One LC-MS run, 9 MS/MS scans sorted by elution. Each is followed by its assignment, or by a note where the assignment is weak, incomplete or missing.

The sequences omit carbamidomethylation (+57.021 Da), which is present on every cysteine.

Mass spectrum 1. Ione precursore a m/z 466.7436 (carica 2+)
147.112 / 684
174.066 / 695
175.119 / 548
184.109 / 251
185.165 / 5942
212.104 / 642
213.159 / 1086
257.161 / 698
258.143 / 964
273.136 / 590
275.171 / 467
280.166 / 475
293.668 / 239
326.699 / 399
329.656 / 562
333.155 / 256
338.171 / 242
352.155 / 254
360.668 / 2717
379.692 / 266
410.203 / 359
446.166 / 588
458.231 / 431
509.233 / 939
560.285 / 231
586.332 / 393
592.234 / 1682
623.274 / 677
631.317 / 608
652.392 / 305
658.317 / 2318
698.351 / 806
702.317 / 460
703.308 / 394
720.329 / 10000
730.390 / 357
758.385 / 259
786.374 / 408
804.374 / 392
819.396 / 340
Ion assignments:
147.112	y1 +K
275.171	y2 +Q
509.233	y4 +PD[Cation:Na]
623.274	y5 +N
720.329	y6 +P
360.668	y6 2+
819.396	y7 +V
410.203	y7 2+
213.159	b2 +LV
658.317	b6
786.374	b7 +Q
257.161	y2-H2O
258.143	y2-NH3
702.317	y6-H2O
703.308	y6-NH3
352.155	y6-NH3 2+
185.165	a2
758.385	a7
458.231	prec-NH3 2+
184.109	int. PN-CO
212.104	int. PN
446.166	int. PNPD[Cation:Na]
Suggested sequence: LVPNPDQK and a sodium ion in place of a proton (+21.982 Da), position not fixed by the fragments 90%

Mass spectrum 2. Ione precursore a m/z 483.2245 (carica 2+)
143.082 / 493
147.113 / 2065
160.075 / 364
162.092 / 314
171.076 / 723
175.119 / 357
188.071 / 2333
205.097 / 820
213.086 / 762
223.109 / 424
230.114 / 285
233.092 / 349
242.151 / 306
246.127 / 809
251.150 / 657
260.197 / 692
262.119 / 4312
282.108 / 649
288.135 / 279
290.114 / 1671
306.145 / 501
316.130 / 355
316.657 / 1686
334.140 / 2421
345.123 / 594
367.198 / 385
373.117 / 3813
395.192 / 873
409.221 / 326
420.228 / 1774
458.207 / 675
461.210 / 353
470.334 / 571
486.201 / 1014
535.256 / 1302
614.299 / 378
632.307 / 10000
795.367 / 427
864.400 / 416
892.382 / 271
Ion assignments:
147.113	y1 +K
260.197	y2 +I
420.228	y3 +C
535.256	y4 +D
632.307	y5 +P
316.657	y5 2+
795.367	y6 +Y
864.400	y7 +S[Dehydrated]
171.076	b2 +TS[Dehydrated]
334.140	b3 +Y
614.299	y5-H2O
316.130	b3-H2O
143.082	a2
306.145	a3
205.097	int. S[Dehydrated]Y-CO
213.086	int. PD
233.092	int. S[Dehydrated]Y
373.117	int. PDC
486.201	int. PDCI
Suggested sequence: TS[Dehydrated]YPDCIK 70% or T[Dehydrated]SYPDCIK 20%
Same sequence; the site is what is uncertain.

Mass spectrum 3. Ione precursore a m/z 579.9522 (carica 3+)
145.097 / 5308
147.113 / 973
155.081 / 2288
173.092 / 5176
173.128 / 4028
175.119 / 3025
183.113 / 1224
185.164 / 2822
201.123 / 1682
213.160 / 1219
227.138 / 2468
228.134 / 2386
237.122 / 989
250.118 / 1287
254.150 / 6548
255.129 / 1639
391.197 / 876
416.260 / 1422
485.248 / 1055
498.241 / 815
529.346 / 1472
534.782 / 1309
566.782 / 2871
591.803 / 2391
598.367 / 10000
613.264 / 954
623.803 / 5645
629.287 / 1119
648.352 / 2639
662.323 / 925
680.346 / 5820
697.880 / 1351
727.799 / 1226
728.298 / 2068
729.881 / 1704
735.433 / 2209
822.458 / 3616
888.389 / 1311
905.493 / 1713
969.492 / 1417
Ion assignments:
175.119	y1 +R
416.260	y3 +QI
529.346	y4 +I
173.092	b2 +AT
155.081	b2-H2O
254.150	b3-H2O
145.097	a2
391.197	int. LNY
Suggested sequence: ATVLNYM[Oxidation]SH[Oxidation]CIQIR 35% or something else 65%

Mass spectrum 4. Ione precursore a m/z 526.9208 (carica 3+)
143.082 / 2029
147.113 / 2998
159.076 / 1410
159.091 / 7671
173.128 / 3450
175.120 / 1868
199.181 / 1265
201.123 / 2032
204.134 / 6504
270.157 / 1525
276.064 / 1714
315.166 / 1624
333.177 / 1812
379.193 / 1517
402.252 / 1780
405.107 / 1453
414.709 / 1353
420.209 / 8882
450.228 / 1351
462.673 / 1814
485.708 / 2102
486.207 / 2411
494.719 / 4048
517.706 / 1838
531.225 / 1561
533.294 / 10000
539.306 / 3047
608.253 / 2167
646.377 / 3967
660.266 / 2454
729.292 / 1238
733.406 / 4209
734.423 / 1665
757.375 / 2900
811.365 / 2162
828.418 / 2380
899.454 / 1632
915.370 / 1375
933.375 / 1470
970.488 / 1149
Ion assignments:
147.113	y1 +K
204.134	y2 +G
333.177	y3 +E
420.209	y4 +S
533.294	y5 +I
646.377	y6 +I
733.406	y7 +S
531.225	b4
660.266	b5 +E
933.375	b7 +WS
315.166	y3-H2O
915.370	b7-H2O
173.128	int. SI-CO
201.123	int. SI
276.064	int. CD
405.107	int. CDE
159.091	immonium W
Suggested sequence: [Delta:H(2)C(2)]-TKCDEWSIISEGK 85% or something else 15%
Modifications: an acetaldehyde adduct on the N-terminus
Monoisotopic mass: 1577.7396 Da
Bond coverage: 9 of 12

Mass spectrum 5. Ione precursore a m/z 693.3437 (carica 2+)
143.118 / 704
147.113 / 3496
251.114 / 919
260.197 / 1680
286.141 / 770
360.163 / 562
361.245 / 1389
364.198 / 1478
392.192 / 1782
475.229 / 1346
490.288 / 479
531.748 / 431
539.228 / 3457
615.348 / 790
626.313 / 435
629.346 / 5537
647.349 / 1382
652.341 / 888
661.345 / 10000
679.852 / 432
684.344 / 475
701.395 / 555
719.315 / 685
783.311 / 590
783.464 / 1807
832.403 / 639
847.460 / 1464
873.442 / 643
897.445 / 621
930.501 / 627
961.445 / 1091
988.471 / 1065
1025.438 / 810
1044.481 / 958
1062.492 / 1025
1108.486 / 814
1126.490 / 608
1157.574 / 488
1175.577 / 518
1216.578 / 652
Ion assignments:
147.113	y1 +K
260.197	y2 +L
361.245	y3 +T
490.288	y4 +E
1157.574	y10
286.141	b3 +LDG
1025.438	b9
1126.490	b10 +T
1108.486	b10-H2O
684.344	prec-H2O 2+
Suggested sequence: LDGSH[Oxidation]QELETLK 35% or something else 65%

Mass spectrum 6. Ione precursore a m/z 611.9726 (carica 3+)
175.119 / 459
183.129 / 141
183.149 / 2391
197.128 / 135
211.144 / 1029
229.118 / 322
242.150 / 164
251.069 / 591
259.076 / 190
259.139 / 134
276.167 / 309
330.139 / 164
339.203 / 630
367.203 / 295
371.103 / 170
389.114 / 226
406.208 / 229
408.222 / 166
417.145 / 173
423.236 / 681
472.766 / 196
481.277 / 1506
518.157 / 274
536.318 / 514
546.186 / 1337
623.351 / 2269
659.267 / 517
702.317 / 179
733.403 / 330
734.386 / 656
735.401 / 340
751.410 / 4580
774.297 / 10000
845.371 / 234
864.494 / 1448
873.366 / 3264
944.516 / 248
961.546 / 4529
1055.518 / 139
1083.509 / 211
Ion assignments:
175.119	y1 +R
276.167	y2 +T
423.236	y3 +F
536.318	y4 +I
623.351	y5 +S
751.410	y6 +Q
864.494	y7 +I
961.546	y8 +P
481.277	y8 2+
259.076	b2 +M[Oxidation]E[Dehydrated]
417.145	b4 +SA
546.186	b5 +E
659.267	b6 +L
774.297	b7 +D
873.366	b8 +V
1083.509	b10 +PI
259.139	y2-NH3
406.208	y3-NH3
733.403	y6-H2O
734.386	y6-NH3
367.203	y6-H2O 2+
944.516	y8-NH3
472.766	y8-NH3 2+
845.371	a8
183.149	int. PI-CO
197.128	int. VP
211.144	int. PI
229.118	int. LD
242.150	int. IQ
339.203	int. PIQ
Suggested sequence: M[Oxidation]E[Dehydrated]SAELDVPIQSIFTR 60% or M[Oxidation]ES[Dehydrated]AELDVPIQSIFTR 15% or M[Oxidation]ESAE[Dehydrated]LDVPIQSIFTR 15%
Same sequence; the site is what is uncertain.

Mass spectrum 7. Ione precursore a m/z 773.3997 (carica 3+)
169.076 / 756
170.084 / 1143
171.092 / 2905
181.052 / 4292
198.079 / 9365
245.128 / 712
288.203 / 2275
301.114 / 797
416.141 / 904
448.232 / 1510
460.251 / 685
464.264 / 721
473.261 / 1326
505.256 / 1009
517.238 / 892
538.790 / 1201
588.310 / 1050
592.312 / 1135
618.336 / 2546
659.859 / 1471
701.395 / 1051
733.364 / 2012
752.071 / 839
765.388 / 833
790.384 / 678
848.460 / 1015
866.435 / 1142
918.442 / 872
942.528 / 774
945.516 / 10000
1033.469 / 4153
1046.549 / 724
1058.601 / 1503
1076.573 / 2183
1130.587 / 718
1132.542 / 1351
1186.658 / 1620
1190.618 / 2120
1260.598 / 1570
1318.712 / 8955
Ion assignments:
288.203	y2 +LR
460.251	y4 +GD
588.310	y5 +Q
701.395	y6 +L
848.460	y7 +F
945.516	y8 +P
473.261	y8 2+
1058.601	y9 +L
1186.658	y10 +Q
448.232	b5
505.256	b6 +G
618.336	b7 +I
733.364	b8 +D
790.384	b9 +G
918.442	b10 +Q
1033.469	b11 +D
517.238	b11 2+
1132.542	b12 +V
1260.598	b13 +Q
245.128	int. PF
301.114	int. DGQ
416.141	int. DGQD
Suggested sequence: [Delta:H(2)C(2)]-HGGAVGIDGQDVQLPFLQGDLR 60% or something else 40%

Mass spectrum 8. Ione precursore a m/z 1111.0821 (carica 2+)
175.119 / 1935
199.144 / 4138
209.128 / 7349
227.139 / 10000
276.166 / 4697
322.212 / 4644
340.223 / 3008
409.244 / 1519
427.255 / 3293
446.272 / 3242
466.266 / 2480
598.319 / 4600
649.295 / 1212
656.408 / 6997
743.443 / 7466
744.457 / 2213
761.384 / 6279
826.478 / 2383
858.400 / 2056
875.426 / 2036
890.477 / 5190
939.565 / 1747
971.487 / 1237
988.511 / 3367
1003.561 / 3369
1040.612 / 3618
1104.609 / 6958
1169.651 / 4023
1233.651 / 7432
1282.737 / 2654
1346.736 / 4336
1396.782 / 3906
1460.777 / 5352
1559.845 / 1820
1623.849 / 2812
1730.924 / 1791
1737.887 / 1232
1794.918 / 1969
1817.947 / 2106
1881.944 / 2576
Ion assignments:
175.119	y1 +R
276.166	y2 +T
446.272	y4 +GI
656.408	y6 +PL
743.443	y7 +S
890.477	y8 +M[Oxidation]
1003.561	y9 +L
1104.609	y10 +T
1233.651	y11 +E
1346.736	y12 +L
1460.777	y13 +N
1623.849	y14 +Y
1737.887	y15 +N
1794.918	y16 +G
1881.944	y17 +S
227.139	b2 +[Delta:H(2)C(2)]-LS
340.223	b3 +I
427.255	b4 +S
598.319	b6 +GN
761.384	b7 +Y
875.426	b8 +N
988.511	b9 +L
826.478	y8-CH4SO
939.565	y9-CH4SO
1040.612	y10-CH4SO
1169.651	y11-CH4SO
1282.737	y12-CH4SO
1396.782	y13-CH4SO
1559.845	y14-CH4SO
1817.947	y17-CH4SO
209.128	b2-H2O
322.212	b3-H2O
409.244	b4-H2O
466.266	b5-H2O
858.400	b8-NH3
971.487	b9-NH3
199.144	a2
Suggested sequence: [Delta:H(2)C(2)]-LSISGNYNLETLM[Oxidation]SPLGITR 70% or something else 30%

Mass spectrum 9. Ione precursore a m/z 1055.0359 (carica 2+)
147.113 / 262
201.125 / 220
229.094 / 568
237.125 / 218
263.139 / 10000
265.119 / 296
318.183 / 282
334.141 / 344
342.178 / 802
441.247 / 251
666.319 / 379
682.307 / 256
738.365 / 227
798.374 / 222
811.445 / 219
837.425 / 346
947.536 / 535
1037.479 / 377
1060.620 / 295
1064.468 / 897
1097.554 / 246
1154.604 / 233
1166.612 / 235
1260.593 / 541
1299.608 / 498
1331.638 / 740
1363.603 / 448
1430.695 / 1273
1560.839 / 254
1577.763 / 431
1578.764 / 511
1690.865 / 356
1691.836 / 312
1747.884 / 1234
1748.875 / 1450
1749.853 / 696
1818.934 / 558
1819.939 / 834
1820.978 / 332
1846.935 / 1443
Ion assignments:
263.139	y2 +PF
265.119	b2 +YT
798.374	b7
1064.468	b9 +EH
1260.593	b11 +PV
1331.638	b12 +A
666.319	b12 2+
1430.695	b13 +V
1577.763	b14 +F
1690.865	b15 +L
1747.884	b16 +G
1846.935	b17 +V
334.141	b3-H2O
237.125	a2
201.125	int. SL
318.183	int. AVF
1578.764	b14 13C
1748.875	b16 13C
Suggested sequence: YTSLEGFEHPVAVFLGVPF 99%
Modifications: none
Elemental formula: C103H145N21O27
Monoisotopic mass: 2108.0619 Da
Bond coverage: 10 of 18
Cleavage: one end was not made by the enzyme

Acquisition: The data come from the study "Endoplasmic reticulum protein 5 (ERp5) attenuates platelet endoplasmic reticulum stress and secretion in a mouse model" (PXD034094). Derived from Mus musculus. The sample: genotype: wild type; material: platelet releasate; treatment: thrombin 0.5 U/ml; time: 5 min; sex: male. Peptides were produced with trypsin as the protease. MS instrument: Q Exactive HF | fragmentation: HCD.